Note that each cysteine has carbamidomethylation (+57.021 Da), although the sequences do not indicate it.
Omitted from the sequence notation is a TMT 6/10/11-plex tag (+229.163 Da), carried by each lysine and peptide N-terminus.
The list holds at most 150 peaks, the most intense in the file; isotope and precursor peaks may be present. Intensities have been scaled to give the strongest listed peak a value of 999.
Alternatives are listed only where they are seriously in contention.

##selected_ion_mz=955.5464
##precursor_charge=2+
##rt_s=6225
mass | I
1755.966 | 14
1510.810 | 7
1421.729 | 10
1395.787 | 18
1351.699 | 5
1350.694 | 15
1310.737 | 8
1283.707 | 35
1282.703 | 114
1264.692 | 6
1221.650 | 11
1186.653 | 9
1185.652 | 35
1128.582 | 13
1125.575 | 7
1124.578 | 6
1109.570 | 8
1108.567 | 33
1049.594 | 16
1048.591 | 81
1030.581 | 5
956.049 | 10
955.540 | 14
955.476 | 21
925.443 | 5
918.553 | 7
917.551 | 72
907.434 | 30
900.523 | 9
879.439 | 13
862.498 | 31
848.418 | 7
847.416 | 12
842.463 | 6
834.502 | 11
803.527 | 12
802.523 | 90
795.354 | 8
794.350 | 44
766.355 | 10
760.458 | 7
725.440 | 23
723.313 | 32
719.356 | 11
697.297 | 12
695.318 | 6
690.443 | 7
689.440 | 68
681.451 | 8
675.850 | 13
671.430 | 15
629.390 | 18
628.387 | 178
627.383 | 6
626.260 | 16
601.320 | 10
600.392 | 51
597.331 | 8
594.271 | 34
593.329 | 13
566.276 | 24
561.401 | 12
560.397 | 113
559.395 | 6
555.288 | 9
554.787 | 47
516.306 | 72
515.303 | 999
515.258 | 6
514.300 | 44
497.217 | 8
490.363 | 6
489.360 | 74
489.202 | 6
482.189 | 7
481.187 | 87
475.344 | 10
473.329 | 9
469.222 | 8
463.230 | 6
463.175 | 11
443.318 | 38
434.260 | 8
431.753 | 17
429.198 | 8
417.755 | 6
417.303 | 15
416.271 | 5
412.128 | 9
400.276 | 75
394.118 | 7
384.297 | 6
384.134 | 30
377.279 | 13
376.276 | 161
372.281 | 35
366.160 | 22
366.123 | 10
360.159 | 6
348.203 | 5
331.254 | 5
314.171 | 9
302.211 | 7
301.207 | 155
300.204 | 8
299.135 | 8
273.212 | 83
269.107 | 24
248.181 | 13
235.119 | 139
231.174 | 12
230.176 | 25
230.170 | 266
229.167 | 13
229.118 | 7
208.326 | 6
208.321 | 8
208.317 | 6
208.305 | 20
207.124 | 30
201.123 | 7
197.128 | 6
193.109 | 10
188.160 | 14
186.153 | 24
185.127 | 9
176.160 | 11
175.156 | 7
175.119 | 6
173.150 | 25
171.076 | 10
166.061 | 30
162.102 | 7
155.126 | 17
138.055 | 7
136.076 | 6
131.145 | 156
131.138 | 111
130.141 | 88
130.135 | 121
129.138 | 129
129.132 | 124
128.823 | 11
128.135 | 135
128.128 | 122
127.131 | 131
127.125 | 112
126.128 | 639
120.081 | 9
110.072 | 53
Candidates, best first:
1) AVDIPHMDIEALK	confident
Modified residues: only the fixed ones | Chemical formula: C80[13C]8H146N18[15N]2O24S | Monoisotopic mass: 1909.0749 Da | Intensity explained: 87% | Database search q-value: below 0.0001 | Species: Homo sapiens | Measured neutral mass: 1909.078 Da
Peak labels:
mz,ion
376.28,y1
489.36,y2
560.40,y3
689.44,y4
802.52,y5
917.55,y6
1048.59,y7
1185.65,y8
593.33,y8²⁺
1282.70,y9
1395.79,y10
1510.81,y11
301.21,b1
400.28,b2
515.30,b3
628.39,b4
725.44,b5
862.50,b6
431.75,b6²⁺
1108.57,b8
554.79,b8²⁺
1221.65,b9
1350.69,b10
675.85,b10²⁺
1421.73,b11
671.43,y4-H2O
900.52,y6-NH3
1030.58,y7-H2O
1264.69,y9-H2O
273.21,a1
372.28,a2
600.39,a4
834.50,a6
955.54,precursor²⁺
185.13,internal-AL
201.12,internal-DI-CO
207.12,internal-PH-CO
229.12,internal-DI
235.12,internal-PH
269.11,internal-HM
314.17,internal-IEA
348.20,internal-IPH
360.16,internal-MDI
366.16,internal-PHM
384.13,internal-HMD
429.20,internal-DIEA
463.23,internal-DIPH
481.19,internal-PHMD
489.20,internal-MDIE
497.22,internal-HMDI
594.27,internal-PHMDI
723.31,internal-PHMDIE
110.07,H immonium
230.17,intact tag
126.13,reporter
127.13,reporter
127.13,reporter
128.13,reporter
128.14,reporter
129.13,reporter
129.14,reporter
130.14,reporter
130.14,reporter
131.14,reporter
131.15,reporter
231.17,intact tag isotope
302.21,b1 isotope
377.28,y1 isotope
482.19,internal-PHMD isotope
490.36,y2 isotope
516.31,b3 isotope
555.29,b8²⁺ isotope
561.40,y3 isotope
629.39,b4 isotope
690.44,y4 isotope
803.53,y5 isotope
918.55,y6 isotope
956.05,precursor²⁺ isotope
1049.59,y7 isotope
1109.57,b8 isotope
1186.65,y8 isotope
1283.71,y9 isotope
1351.70,b10 isotope

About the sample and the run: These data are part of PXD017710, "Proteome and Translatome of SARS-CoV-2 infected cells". The specimen is from Homo sapiens. The sample: run type: fraction series; material: cells; fraction: 4. Peptides were generated by digestion with trypsin. Fragmentation: HCD; instrument: Q Exactive HF.